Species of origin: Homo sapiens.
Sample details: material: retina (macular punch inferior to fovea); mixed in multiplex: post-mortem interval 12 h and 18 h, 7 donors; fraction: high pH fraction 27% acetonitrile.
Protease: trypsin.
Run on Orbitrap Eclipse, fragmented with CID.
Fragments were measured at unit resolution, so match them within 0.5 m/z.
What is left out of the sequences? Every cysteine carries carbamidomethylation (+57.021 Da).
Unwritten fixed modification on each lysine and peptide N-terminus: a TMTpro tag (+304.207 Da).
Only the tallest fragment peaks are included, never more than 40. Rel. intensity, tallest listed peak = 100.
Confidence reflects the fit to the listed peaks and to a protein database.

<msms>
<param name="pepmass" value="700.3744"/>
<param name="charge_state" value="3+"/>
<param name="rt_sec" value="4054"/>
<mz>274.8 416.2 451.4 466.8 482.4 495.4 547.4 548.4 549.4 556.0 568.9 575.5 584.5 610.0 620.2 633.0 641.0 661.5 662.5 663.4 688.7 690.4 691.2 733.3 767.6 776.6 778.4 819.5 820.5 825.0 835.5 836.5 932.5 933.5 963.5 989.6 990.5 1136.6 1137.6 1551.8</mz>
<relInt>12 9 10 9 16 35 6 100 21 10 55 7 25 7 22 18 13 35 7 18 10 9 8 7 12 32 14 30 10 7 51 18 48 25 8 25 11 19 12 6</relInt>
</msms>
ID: QWAEIGFQGDDPK
Conf.: near certain
Alternatives: none in contention
Mods: only the fixed ones; Formula: C83[13C]14H145N19[15N]4O28; Calculated mass: 2098.0980 Da; Precursor error: +1.6 ppm; Share of listed intensity explained: 90%; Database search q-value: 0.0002; Protein match: ELMO domain-containing protein 2 (ELMOD2, Q8IZ81); Position in protein: 151-163
Fragment ions: 274.8 y2^2; 451.4 y1; 466.8 b5^2; 482.4 y6^2; 495.4 b6^2; 548.4 y2; 549.4 y2 iso1; 556.0 y7^2; 568.9 b7^2; 575.5 y8-H2O^2; 584.5 y8^2; 633.0 b8^2; 641.0 y9^2; 661.5 b9^2; 663.4 y3; 690.4 b3; 767.6 b11-H2O^2; 776.6 b11^2; 778.4 y4; 819.5 b4; 820.5 b4 iso1; 835.5 y5; 836.5 y5 iso1; 932.5 b5; 933.5 b5 iso1; 963.5 y6; 989.6 b6; 990.5 b6 iso1; 1136.6 b7; 1137.6 b7 iso1; 1551.8 b11